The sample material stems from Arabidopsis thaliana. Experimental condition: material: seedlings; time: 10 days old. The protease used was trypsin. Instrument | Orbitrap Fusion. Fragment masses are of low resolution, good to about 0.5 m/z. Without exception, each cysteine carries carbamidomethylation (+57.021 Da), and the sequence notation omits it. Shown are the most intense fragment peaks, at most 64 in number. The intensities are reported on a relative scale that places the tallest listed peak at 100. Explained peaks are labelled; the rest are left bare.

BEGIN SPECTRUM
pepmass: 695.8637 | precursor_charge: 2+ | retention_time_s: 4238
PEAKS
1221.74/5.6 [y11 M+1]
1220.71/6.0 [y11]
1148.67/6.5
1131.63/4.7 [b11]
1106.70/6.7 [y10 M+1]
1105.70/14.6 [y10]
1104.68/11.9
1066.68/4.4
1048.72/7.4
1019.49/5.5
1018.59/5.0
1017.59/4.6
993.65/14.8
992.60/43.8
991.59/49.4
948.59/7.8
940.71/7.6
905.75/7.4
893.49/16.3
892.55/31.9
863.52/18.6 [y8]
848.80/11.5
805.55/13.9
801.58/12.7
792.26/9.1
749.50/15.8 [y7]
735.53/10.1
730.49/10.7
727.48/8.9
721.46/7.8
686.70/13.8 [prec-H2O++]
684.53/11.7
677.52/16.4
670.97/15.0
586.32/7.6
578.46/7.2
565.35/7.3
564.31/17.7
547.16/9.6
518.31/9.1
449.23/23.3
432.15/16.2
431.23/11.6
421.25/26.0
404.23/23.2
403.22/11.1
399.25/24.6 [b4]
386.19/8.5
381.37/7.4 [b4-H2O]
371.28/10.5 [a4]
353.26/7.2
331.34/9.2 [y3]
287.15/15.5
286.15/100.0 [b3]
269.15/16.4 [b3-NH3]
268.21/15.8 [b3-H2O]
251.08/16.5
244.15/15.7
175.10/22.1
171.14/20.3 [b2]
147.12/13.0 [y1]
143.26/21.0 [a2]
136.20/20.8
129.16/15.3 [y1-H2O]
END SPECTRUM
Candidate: GLDLENGDFVAIK
ID confidence: 0.99
Chemical formula: C62H99N15O21
Monoisotopic mass: 1389.7140 Da
Share of listed intensity explained: 35%
Backbone bonds with an ion: 8 of 12
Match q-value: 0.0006
Residues the ladder does not order: G1-L2, G7-V10